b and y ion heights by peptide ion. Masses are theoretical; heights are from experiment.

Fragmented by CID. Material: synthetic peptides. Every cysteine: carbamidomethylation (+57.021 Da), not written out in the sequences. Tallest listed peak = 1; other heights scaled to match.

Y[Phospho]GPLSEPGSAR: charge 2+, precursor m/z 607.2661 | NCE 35
	246.156  0.03 y2
	301.058  0.01 b2
	333.188  0.02 y3
	390.210  0.03 y4
	398.111  0.08 b3
	457.241  0.37 y9^2
	485.751  0.03 y10^2
	487.262  1.00 y5
	511.195  0.22 b4
	598.227  0.44 b5
	616.305  0.34 y6
	703.337  0.74 y7
	727.270  0.38 b6
	816.421  0.03 y8
	824.323  0.01 b7
	881.344  0.01 b8
	913.474  0.02 y9
	968.376  0.03 b9
	1039.413  0.03 b10

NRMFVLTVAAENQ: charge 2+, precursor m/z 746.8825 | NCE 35
	261.119  0.07 y2
	390.162  0.06 y3
	402.192  0.01 b3
	461.199  0.14 y4
	481.268  0.02 b8^2
	516.787  0.03 b9^2
	532.236  0.52 y5
	549.260  0.02 b4
	552.305  0.02 b10^2
	616.826  0.13 b11^2
	631.305  0.23 y6
	648.329  0.13 b5
	673.848  0.45 b12^2
	689.861  0.17 y12^2
	732.352  0.14 y7
	761.413  0.11 b6
	845.436  0.07 y8
	862.460  0.27 b7
	944.505  0.02 y9
	961.529  1.00 b8
	1032.566  0.38 b9
	1103.603  0.24 b10
	1232.646  0.17 b11
	1346.688  0.11 b12

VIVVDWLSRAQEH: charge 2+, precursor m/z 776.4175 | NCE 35
	285.119  0.07 y2
	312.228  0.14 b3
	411.297  0.03 b4
	413.178  0.05 y3
	484.215  0.19 y4
	513.759  0.24 y8^2
	526.324  0.13 b5
	534.814  0.03 b9^2
	570.332  0.03 b10^2
	571.273  0.11 y9^2
	620.807  0.33 y10^2
	634.362  0.02 b11^2
	640.316  0.20 y5
	670.341  0.82 y11^2
	698.883  0.13 b12^2
	712.403  0.17 b6
	726.883  0.18 y12^2
	727.348  0.64 y6
	825.487  0.09 b7
	840.432  0.36 y7
	912.519  0.05 b8
	1026.512  0.75 y8
	1068.620  0.42 b9
	1139.657  0.30 b10
	1141.538  0.52 y9
	1240.607  0.24 y10
	1267.716  0.58 b11
	1339.675  0.11 y11
	1396.758  1.00 b12

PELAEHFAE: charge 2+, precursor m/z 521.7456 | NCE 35
	148.060  0.02 y1
	219.098  0.18 y2
	227.103  0.43 b2
	339.166  0.30 b6^2
	340.187  0.20 b3
	366.166  0.13 y3
	408.698  0.02 y7^2
	411.224  0.08 b4
	412.701  1.00 b7^2
	448.219  0.97 b8^2
	473.219  0.10 y8^2
	503.225  0.48 y4
	540.266  0.10 b5
	632.267  0.12 y5
	677.325  0.50 b6
	703.305  0.36 y6
	816.389  0.94 y7
	824.394  0.35 b7
	895.431  0.25 b8
	945.431  0.14 y8

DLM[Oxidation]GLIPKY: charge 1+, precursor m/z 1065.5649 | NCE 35
	310.176  0.03 y2
	376.154  0.03 b3
	407.229  0.63 y3
	433.175  0.16 b4
	520.313  0.18 y4
	546.259  1.00 b5
	633.397  0.02 y5
	659.343  0.81 b6
	690.419  0.08 y6
	756.396  0.04 b7
	837.454  0.08 y7
	884.491  0.24 b8
	950.538  0.27 y8

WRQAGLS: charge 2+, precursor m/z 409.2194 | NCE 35
	219.134  0.05 y2
	276.155  0.03 y3
	300.156  0.03 b5^2
	343.188  0.59 b2
	347.193  0.18 y4
	356.698  1.00 b6^2
	471.246  0.04 b3
	475.251  0.05 y5
	542.283  0.14 b4
	599.305  0.15 b5
	631.352  0.03 y6
	712.389  0.57 b6

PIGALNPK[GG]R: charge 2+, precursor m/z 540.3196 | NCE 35
	175.119  0.04 y1
	211.144  0.14 b2
	268.166  0.12 b3
	314.680  0.03 y4^2
	339.203  0.25 b4
	371.222  0.02 y5^2
	406.741  0.02 y6^2
	417.257  0.03 y2
	435.251  0.09 y7^2
	452.287  0.20 b5
	453.264  0.06 b8^2
	491.793  0.17 y8^2
	514.310  0.67 y3
	566.330  0.13 b6
	628.353  0.59 y4
	663.382  0.01 b7
	741.437  0.39 y5
	812.474  0.09 y6
	869.495  1.00 y7
	905.520  0.06 b8
	982.579  0.04 y8

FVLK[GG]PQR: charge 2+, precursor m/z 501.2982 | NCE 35
	175.119  0.03 y1
	247.144  0.25 b2
	303.178  0.01 y2
	321.688  0.04 y4^2
	360.228  0.08 b3
	378.230  1.00 y5^2
	400.230  0.82 y3
	427.764  0.06 y6^2
	602.366  0.41 b4
	642.368  0.34 y4
	755.452  0.55 y5
	827.477  0.03 b6
	854.521  0.02 y6

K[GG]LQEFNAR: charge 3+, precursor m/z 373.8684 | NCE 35
	175.119  0.06 y1
	178.618  0.02 b2^2
	180.603  0.03 y3^2
	242.648  0.17 b3^2
	246.156  0.25 y2
	254.137  0.20 y4^2
	307.169  0.24 b4^2
	318.659  0.06 y5^2
	356.229  0.66 b2
	360.199  1.00 y3
	380.703  0.16 b5^2
	382.688  0.12 y6^2
	437.725  0.16 b6^2
	439.230  0.03 y7^2
	473.243  0.03 b7^2
	484.288  0.19 b3
	507.267  0.43 y4
	613.330  0.24 b4
	636.310  0.37 y5
	760.399  0.02 b5

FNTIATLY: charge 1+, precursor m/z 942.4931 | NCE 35
	363.166  0.05 b3
	467.250  0.02 y4
	476.250  0.09 b4
	547.287  0.09 b5
	580.334  0.05 y5
	648.335  0.16 b6
	681.382  0.07 y6
	761.419  1.00 b7

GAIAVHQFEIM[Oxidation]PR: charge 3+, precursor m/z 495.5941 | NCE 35
	242.150  0.10 b3
	266.649  0.02 y4^2
	272.172  0.04 y2
	313.187  0.10 b4
	331.171  0.01 y5^2
	404.705  0.03 y6^2
	412.255  0.03 b5
	412.724  0.06 b8^2
	419.207  0.06 y3
	468.734  0.05 y7^2
	477.246  0.32 b9^2
	532.291  0.12 y4
	533.788  0.07 b10^2
	537.263  0.13 y8^2
	586.798  0.39 y9^2
	607.305  0.08 b11^2
	622.316  1.00 y10^2
	661.334  0.05 y5
	677.373  0.02 b7
	678.858  0.55 y11^2
	953.484  0.01 b9

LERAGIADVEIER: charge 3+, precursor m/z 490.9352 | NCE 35
	175.119  0.05 y1
	243.134  0.04 b2
	273.648  0.04 y4^2
	304.162  0.19 y2
	320.692  0.05 b6^2
	323.182  0.16 y5^2
	356.211  0.13 b7^2
	380.695  0.09 y6^2
	399.235  0.22 b3
	413.725  0.56 b8^2
	416.214  0.21 y7^2
	417.246  0.84 y3
	463.259  0.88 b9^2
	470.272  0.10 b4
	472.756  0.43 y8^2
	527.294  0.06 b5
	527.780  0.49 b10^2
	536.785  0.01 y10^2
	546.288  1.00 y4
	584.322  0.14 b11^2
	614.836  0.12 y11^2
	640.378  0.21 b6
	645.357  0.18 y5
	648.843  0.06 b12^2
	679.357  0.05 y12^2
	711.415  0.18 b7
	760.384  0.22 y6
	826.442  0.22 b8
	831.421  0.05 y7
	925.510  0.06 b9
	1054.553  0.03 b10